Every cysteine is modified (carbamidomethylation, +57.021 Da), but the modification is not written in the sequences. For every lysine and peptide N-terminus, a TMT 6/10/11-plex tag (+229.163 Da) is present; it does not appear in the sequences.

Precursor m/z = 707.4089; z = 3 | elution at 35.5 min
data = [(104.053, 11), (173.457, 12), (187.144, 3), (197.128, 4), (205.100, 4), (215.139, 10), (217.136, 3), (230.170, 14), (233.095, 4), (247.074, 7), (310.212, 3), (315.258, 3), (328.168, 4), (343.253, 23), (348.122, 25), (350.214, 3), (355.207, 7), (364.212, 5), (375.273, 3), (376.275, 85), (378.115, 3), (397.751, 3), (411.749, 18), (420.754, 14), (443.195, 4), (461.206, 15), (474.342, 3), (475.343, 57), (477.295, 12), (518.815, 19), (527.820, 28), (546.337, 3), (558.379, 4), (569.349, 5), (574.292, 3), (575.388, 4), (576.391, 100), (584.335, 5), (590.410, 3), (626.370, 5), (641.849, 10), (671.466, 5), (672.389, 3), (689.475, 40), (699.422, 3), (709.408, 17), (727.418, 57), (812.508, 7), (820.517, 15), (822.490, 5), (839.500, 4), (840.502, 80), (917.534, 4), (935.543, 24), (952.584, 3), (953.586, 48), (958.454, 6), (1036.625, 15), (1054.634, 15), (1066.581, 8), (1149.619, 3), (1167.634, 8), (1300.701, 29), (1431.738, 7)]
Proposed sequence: IPEGTILTMDMLTVK (prob. 99%)
Modified residues: only the fixed ones | Monoisotopic mass: 2119.2038 Da | Cleavages seen: 13 of 14 | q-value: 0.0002 | Protein: N-acetylneuraminate-9-phosphate synthase (NANS, Q9NR45) | Organism: Homo sapiens
Peak assignments: {"104.053": "M immonium", "187.144": "int. TI-28", "197.128": "int. TI-18", "205.100": "int. TM-28", "215.139": "int. TI", "230.170": "whole tag", "233.095": "int. TM", "247.074": "int. MD", "315.258": "a_1", "343.253": "b_1", "348.122": "int. TMD", "376.275": "y_1", "378.115": "int. MDM", "461.206": "int. LTMD", "475.343": "y_2", "558.379": "y_3-18", "569.349": "b_3", "576.391": "y_3", "626.370": "b_4", "671.466": "y_4-18", "689.475": "y_4", "699.422": "a_5", "709.408": "b_5-18", "727.418": "b_5", "812.508": "a_6", "820.517": "y_5", "822.490": "b_6-18", "840.502": "b_6", "917.534": "y_6-18", "935.543": "y_6", "953.586": "b_7", "1036.625": "b_8-18", "1054.634": "b_8", "1066.581": "y_7", "1149.619": "y_8-18", "1167.634": "y_8", "1300.701": "b_10", "1431.738": "b_11"}

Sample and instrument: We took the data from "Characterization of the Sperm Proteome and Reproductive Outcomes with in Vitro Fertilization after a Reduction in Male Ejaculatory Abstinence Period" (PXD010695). The sample originates from Homo sapiens. Sample details: material: sperm from semen; clinical group: normal. For digestion, trypsin was used. Which instrument and fragmentation? Orbitrap Fusion and HCD.